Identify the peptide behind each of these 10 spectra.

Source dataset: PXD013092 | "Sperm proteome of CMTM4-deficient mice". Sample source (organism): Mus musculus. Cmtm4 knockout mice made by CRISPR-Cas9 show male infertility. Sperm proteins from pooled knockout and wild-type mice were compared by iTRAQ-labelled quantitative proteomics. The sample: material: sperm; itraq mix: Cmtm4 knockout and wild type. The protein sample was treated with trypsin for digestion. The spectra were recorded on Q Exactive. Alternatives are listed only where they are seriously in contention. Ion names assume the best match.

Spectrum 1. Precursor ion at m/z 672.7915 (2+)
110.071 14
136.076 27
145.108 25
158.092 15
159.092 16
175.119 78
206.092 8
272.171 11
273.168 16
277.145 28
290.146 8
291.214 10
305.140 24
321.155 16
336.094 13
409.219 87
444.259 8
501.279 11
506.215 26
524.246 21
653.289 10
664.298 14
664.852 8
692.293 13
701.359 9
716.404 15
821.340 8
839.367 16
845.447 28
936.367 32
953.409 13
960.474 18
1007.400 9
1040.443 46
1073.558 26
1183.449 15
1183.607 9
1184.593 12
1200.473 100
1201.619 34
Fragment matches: 175.119 (y1 +R), 409.219 (y3 +AY), 524.246 (y4 +D), 653.289 (y5 +E), 839.367 (y6 +W), 953.409 (y7 +N), 1040.443 (y8 +S), 305.140 (b1 +[iTRAQ4plex]-C[Carbamidomethyl]), 506.215 (b3 +SN), 692.293 (b4 +W), 821.340 (b5 +E), 936.367 (b6 +D), 1007.400 (b7 +A), 158.092 (y1-NH3), 321.155 (y2-NH3), 277.145 (a1), 664.298 (a4), 136.076 (imm(Y)), 159.092 (imm(W)), 145.108 (cleaved tag)
Rank 1: [iTRAQ4plex]-C[Carbamidomethyl]SNWEDAYR
Certainty: firm, 99%
Next best: none close
Modifications: an iTRAQ 4-plex tag on the N-terminus and carbamidomethylation on C1
Elemental formula: C54[13C]3H81N16[15N]O19S
Precursor error: -0.1 ppm
Intensity explained: 59%
Protein's organism: Mus musculus

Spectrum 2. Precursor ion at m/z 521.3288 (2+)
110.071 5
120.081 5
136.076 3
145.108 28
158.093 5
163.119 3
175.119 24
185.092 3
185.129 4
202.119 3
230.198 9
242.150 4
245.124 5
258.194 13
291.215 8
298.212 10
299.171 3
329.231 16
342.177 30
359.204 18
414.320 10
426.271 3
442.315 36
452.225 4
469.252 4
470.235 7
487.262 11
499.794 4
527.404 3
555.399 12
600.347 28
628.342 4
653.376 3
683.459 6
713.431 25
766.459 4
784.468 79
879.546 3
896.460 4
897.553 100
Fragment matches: 175.119 (y1 +R), 359.204 (y3 +PS), 487.262 (y4 +Q), 600.347 (y5 +I), 713.431 (y6 +L), 784.468 (y7 +A), 258.194 (b1 +[iTRAQ4plex]-L), 329.231 (b2 +A), 442.315 (b3 +L), 555.399 (b4 +I), 683.459 (b5 +Q), 158.093 (y1-NH3), 245.124 (y2-NH3), 342.177 (y3-NH3), 469.252 (y4-H2O), 470.235 (y4-NH3), 766.459 (y7-H2O), 230.198 (a1), 414.320 (a3), 527.404 (a4), 185.092 (internal PS), 185.129 (internal AL), 242.150 (internal IQ), 298.212 (internal ALI), 426.271 (internal ALIQ), 145.108 (cleaved tag)
Rank 1: [iTRAQ4plex]-LALIQPSR
Certainty: firm, 99%
Next best: none close
Modifications: an iTRAQ 4-plex tag on the N-terminus
Elemental formula: C44[13C]3H84N13[15N]O12
Precursor error: -3.2 ppm
Intensity explained: 73%
Protein's organism: Mus musculus

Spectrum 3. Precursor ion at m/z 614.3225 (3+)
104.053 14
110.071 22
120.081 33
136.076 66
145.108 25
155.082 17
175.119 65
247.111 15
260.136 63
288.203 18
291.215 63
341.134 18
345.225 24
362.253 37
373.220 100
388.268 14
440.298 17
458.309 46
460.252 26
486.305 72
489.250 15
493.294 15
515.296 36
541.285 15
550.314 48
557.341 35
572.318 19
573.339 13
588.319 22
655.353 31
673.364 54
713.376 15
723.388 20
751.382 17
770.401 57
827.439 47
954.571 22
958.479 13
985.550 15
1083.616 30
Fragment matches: 291.215 (y1 +K[iTRAQ4plex]), 362.253 (y2 +A), 493.294 (y3 +M), 550.314 (y4 +G), 713.376 (y5 +Y), 770.401 (y6 +G), 515.296 (b4), 572.318 (b5 +G), 673.364 (b6 +T), 827.439 (b8 +PG), 958.479 (b9 +M), 345.225 (y2-NH3), 655.353 (b6-H2O), 155.082 (internal PG), 104.053 (imm(M)), 136.076 (imm(Y)), 145.108 (cleaved tag)
Rank 1: [iTRAQ4plex]-AALDGTPGMIGYGMAK[iTRAQ4plex]
Certainty: firm, 99%
Next best: none close
Modifications: an iTRAQ 4-plex tag on the N-terminus and an iTRAQ 4-plex tag on K16
Elemental formula: C75[13C]6H133N19[15N]2O23S2
Precursor error: -0.5 ppm
Intensity explained: 45%
Protein's organism: Mus musculus

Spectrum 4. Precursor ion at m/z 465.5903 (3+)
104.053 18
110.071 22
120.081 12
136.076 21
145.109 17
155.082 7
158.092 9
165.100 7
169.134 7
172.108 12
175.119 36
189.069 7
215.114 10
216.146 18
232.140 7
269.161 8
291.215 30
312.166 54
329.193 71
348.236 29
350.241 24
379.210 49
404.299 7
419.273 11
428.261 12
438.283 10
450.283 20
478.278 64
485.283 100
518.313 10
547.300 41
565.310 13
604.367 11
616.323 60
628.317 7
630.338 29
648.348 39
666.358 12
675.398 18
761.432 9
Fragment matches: 175.119 (y1 +R), 232.140 (y2 +G), 329.193 (y3 +P), 165.100 (y3²⁺), 428.261 (y4 +V), 485.283 (y5 +G), 616.323 (y6 +M), 216.146 (b1 +[iTRAQ4plex]-A), 379.210 (b2 +Y), 478.278 (b3 +V), 565.310 (b4 +S), 666.358 (b5 +T), 158.092 (y1-NH3), 215.114 (y2-NH3), 312.166 (y3-NH3), 547.300 (b4-H2O), 648.348 (b5-H2O), 761.432 (b6-H2O), 450.283 (a3), 155.082 (internal PG), 189.069 (internal MG), 104.053 (imm(M)), 136.076 (imm(Y)), 145.109 (cleaved tag)
Rank 1: [iTRAQ4plex]-AYVSTLMGVPGR
Certainty: firm, 99%
Next best: none close
Modifications: an iTRAQ 4-plex tag on the N-terminus
Elemental formula: C59[13C]3H103N16[15N]O17S
Precursor error: -1.3 ppm
Intensity explained: 74%
Protein's organism: Mus musculus

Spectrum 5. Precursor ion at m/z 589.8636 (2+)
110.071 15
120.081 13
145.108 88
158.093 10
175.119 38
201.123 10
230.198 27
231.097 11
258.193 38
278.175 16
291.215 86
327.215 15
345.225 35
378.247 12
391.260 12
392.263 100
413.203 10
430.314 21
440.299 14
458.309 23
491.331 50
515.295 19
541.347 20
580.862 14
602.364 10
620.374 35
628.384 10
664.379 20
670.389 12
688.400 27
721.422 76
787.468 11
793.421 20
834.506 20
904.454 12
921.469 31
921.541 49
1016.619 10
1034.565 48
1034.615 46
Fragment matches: 291.215 (y1 +K[iTRAQ4plex]), 392.263 (y2 +T), 491.331 (y3 +V), 620.374 (y4 +E), 721.422 (y5 +T), 834.506 (y6 +I), 921.541 (y7 +S), 258.193 (b1 +[iTRAQ4plex]-L), 345.225 (b2 +S), 458.309 (b3 +I), 688.400 (b5 +TE), 787.468 (b6 +V), 602.364 (y4-H2O), 327.215 (b2-H2O), 440.299 (b3-H2O), 541.347 (b4-H2O), 670.389 (b5-H2O), 230.198 (a1), 430.314 (a3), 580.862 (precursor-H2O²⁺), 201.123 (internal SI), 231.097 (internal TE), 145.108 (cleaved tag)
Rank 1: [iTRAQ4plex]-LSITEVTK[iTRAQ4plex]
Certainty: firm, 99%
Next best: none close
Modifications: an iTRAQ 4-plex tag on the N-terminus and an iTRAQ 4-plex tag on K8
Elemental formula: C47[13C]6H95N11[15N]2O16
Precursor error: -3.0 ppm
Intensity explained: 70%
Protein's organism: Mus musculus

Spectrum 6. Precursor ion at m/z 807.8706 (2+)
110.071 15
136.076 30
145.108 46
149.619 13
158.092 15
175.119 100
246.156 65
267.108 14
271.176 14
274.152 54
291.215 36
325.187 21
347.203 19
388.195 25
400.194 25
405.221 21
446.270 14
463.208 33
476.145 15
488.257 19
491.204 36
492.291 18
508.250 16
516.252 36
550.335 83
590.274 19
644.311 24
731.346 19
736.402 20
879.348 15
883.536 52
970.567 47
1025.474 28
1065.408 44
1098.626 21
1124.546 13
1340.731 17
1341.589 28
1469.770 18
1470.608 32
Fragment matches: 175.119 (y1 +R), 550.335 (y4 +YVL), 736.402 (y6 +AD), 1025.474 (y8 +C[Carbamidomethyl]E), 1124.546 (y9 +V), 1341.589 (y11 +GC[Carbamidomethyl]), 274.152 (b1 +[iTRAQ4plex]-E), 491.204 (b3 +GC[Carbamidomethyl]), 590.274 (b4 +V), 879.348 (b6 +C[Carbamidomethyl]E), 1065.408 (b8 +AD), 158.092 (y1-NH3), 271.176 (y2-NH3), 246.156 (a1), 463.208 (a3), 476.145 (internal C[Carbamidomethyl]EAD), 136.076 (imm(Y)), 145.108 (cleaved tag)
Rank 1: [iTRAQ4plex]-EGC[Carbamidomethyl]VC[Carbamidomethyl]EADYVLR
Certainty: firm, 99%
Next best: none close
Modifications: an iTRAQ 4-plex tag on the N-terminus, carbamidomethylation on C3 and carbamidomethylation on C5
Elemental formula: C64[13C]3H107N18[15N]O23S2
Precursor error: -2.1 ppm
Intensity explained: 56%

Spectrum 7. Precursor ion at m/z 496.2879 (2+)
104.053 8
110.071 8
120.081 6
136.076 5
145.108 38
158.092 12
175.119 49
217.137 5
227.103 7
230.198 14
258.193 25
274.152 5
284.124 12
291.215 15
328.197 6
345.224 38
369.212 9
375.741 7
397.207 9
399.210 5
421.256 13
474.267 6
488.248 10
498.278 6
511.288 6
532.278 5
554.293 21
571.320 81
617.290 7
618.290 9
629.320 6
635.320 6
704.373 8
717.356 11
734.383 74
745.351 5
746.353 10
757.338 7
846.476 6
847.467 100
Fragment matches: 175.119 (y1 +R), 345.224 (y3 +GL), 474.267 (y4 +E), 571.320 (y5 +P), 734.383 (y6 +Y), 258.193 (b1 +[iTRAQ4plex]-L), 421.256 (b2 +Y), 704.373 (b5 +PEG), 158.092 (y1-NH3), 328.197 (y3-NH3), 554.293 (y5-NH3), 717.356 (y6-NH3), 230.198 (a1), 227.103 (internal PE), 284.124 (internal PEG), 397.207 (internal PEGL), 136.076 (imm(Y)), 145.108 (cleaved tag)
Rank 1: [iTRAQ4plex]-LYPEGLR
Certainty: firm, 98%
Next best: none close
Modifications: an iTRAQ 4-plex tag on the N-terminus
Elemental formula: C43[13C]3H74N11[15N]O12
Precursor error: -0.8 ppm
Intensity explained: 63%

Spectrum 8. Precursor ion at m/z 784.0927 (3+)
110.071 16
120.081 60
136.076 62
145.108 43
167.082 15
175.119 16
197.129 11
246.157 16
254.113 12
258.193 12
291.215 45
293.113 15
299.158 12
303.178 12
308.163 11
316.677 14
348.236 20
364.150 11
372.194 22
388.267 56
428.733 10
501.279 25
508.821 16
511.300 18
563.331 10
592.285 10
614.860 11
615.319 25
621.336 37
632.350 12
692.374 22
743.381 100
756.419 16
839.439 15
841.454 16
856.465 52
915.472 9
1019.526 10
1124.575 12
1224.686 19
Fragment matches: 291.215 (y1 +K[iTRAQ4plex]), 388.267 (y2 +P), 508.821 (y6²⁺), 614.860 (y8²⁺ +PD), 756.419 (y11²⁺ +PGE), 258.193 (b1 +[iTRAQ4plex]-I), 621.336 (b4 +TFD), 692.374 (b5 +A), 839.439 (b6 +F), 856.465 (y13-H2O²⁺), 364.150 (internal TFD), 841.454 (internal PDK[iTRAQ4plex]ELN), 120.081 (imm(F)), 145.108 (cleaved tag)
Rank 1: [iTRAQ4plex]-ITFDAFPGEPDK[iTRAQ4plex]ELNPK[iTRAQ4plex]
Certainty: firm, 99%
Next best: none close
Modifications: an iTRAQ 4-plex tag on the N-terminus, an iTRAQ 4-plex tag on K12 and an iTRAQ 4-plex tag on K17
Elemental formula: C100[13C]9H168N23[15N]3O31
Precursor error: -0.8 ppm
Intensity explained: 44%
Protein's organism: Mus musculus

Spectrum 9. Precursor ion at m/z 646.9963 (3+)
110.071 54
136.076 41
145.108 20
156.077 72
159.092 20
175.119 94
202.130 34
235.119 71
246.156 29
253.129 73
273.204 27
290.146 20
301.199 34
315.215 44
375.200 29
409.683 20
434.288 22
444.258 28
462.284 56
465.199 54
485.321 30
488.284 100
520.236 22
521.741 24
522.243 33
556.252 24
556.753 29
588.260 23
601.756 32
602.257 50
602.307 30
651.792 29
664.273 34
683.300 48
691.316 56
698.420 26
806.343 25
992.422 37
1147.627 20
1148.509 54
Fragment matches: 175.119 (y1 +R), 290.146 (y2 +D), 520.236 (y4 +TE), 683.300 (y5 +Y), 375.200 (b2 +[iTRAQ4plex]-ET), 488.284 (b3 +I), 698.420 (b5 +PL), 246.156 (a1), 136.076 (imm(Y)), 145.108 (cleaved tag)
Rank 1: [iTRAQ4plex]-ETIPLQESTLYTEDR
Certainty: firm, 99%
Next best: none close
Modifications: an iTRAQ 4-plex tag on the N-terminus
Elemental formula: C81[13C]3H135N20[15N]O31
Precursor error: -1.7 ppm
Intensity explained: 27%
Protein's organism: Mus musculus

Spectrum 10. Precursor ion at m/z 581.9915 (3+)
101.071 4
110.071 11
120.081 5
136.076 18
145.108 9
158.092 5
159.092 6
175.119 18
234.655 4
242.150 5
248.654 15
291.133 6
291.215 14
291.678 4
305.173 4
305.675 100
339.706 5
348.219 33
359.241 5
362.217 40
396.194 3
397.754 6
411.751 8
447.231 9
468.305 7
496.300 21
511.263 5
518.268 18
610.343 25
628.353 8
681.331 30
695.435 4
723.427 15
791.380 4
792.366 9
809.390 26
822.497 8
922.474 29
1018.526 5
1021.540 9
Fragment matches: 175.119 (y1 +R), 447.231 (y4 +SQG), 518.268 (y5 +A), 681.331 (y6 +Y), 809.390 (y7 +Q), 922.474 (y8 +I), 1021.540 (y9 +V), 359.241 (b2 +[iTRAQ4plex]-TL), 496.300 (b3 +H), 248.654 (b3²⁺), 610.343 (b4 +N), 305.675 (b4²⁺), 723.427 (b5 +L), 362.217 (b5²⁺), 822.497 (b6 +V), 411.751 (b6²⁺), 158.092 (y1-NH3), 791.380 (y7-H2O), 792.366 (y7-NH3), 396.194 (y7-H2O²⁺), 468.305 (a3), 695.435 (a5), 242.150 (internal IQ), 101.071 (imm(Q)), 110.071 (imm(H)), 136.076 (imm(Y)), 145.108 (cleaved tag)
Rank 1: [iTRAQ4plex]-TLHNLVIQYASQGR
Certainty: firm, 99%
Next best: none close
Modifications: an iTRAQ 4-plex tag on the N-terminus
Elemental formula: C74[13C]3H126N23[15N]O22
Precursor error: -1.3 ppm
Intensity explained: 81%